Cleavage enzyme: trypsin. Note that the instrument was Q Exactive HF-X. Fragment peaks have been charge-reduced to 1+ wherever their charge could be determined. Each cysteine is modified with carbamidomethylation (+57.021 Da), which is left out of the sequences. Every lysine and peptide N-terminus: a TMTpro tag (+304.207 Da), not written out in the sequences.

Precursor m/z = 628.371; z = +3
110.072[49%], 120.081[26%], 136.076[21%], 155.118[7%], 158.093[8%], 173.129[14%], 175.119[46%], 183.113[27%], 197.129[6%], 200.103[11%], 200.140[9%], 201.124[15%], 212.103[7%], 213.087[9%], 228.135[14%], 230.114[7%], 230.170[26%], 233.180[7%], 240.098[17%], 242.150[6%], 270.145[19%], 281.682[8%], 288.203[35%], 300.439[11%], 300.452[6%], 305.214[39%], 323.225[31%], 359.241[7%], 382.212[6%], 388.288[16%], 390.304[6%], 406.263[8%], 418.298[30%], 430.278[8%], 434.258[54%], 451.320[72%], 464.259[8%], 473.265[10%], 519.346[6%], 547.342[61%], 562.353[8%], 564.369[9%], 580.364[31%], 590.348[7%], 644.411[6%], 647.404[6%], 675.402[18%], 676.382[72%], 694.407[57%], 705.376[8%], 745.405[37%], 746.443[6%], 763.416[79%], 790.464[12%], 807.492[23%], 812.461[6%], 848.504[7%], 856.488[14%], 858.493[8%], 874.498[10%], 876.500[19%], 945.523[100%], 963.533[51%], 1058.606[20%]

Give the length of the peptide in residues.
11 amino acid residues.

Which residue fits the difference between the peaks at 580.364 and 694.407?
The separation is 114.043, consistent with asparagine (N) at residue mass 114.043.

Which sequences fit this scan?
  LEESLSIINEK (secure)

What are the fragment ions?
173.13 -> int SL-CO | 183.11 -> int SL-H2O | 200.14 -> int IN-CO | 201.12 -> int SL | 228.14 -> int IN | 281.68 -> y2-H2O++ | 305.21 -> cleaved tag | 390.30 -> a1 | 418.30 -> b1 | 451.32 -> y1 | 519.35 -> a2 | 547.34 -> b2 | 562.35 -> y2-H2O | 580.36 -> y2 | 676.38 -> b3 | 694.41 -> y3 | 745.41 -> b4-H2O | 763.42 -> b4 | 790.46 -> y4-NH3 | 807.49 -> y4 | 848.50 -> a5 | 858.49 -> b5-H2O | 876.50 -> b5 | 945.52 -> b6-H2O | 963.53 -> b6 | 1058.61 -> b7-H2O